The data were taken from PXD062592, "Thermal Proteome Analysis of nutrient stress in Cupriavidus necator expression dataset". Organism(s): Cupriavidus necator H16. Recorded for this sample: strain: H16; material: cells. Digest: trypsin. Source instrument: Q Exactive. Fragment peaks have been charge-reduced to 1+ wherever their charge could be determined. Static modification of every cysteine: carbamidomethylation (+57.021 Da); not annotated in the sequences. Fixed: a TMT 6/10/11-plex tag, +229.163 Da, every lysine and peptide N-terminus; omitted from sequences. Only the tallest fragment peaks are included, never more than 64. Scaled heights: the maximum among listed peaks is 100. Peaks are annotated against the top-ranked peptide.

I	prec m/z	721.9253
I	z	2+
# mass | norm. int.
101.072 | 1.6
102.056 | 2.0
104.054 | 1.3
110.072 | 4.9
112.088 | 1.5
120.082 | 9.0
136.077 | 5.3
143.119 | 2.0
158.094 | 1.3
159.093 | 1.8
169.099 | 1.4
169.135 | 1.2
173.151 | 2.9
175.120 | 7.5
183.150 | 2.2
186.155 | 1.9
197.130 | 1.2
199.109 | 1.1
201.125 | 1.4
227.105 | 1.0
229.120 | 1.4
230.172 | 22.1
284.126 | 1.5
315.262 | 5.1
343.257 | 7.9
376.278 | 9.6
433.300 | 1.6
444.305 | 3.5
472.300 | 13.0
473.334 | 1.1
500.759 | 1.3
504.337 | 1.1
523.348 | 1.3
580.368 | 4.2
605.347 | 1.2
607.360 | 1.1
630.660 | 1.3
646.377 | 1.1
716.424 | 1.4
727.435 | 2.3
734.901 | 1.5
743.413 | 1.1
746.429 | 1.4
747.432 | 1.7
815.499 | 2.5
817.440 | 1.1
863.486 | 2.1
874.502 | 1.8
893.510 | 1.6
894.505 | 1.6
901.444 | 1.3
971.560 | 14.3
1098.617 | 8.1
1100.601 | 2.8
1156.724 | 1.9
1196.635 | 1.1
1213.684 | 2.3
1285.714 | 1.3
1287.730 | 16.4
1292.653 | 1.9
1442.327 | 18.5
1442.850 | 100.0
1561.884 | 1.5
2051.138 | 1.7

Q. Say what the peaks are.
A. imm. E (102.056) | imm. F (120.082) | tag ion (230.172) | a1 (315.262) | b1 (343.257) | y1 (376.278) | a2 (444.305) | b2 (472.300) | y2 (523.348) | y3 (580.368) | b4 (716.424) | y4 (727.435) | b5 (863.486) | y5 (874.502) | y6 (971.560) | y7 (1100.601) | precursor (1442.850)

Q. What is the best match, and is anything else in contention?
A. LEPFFGFK
How sure: 99%
Other contenders: n/a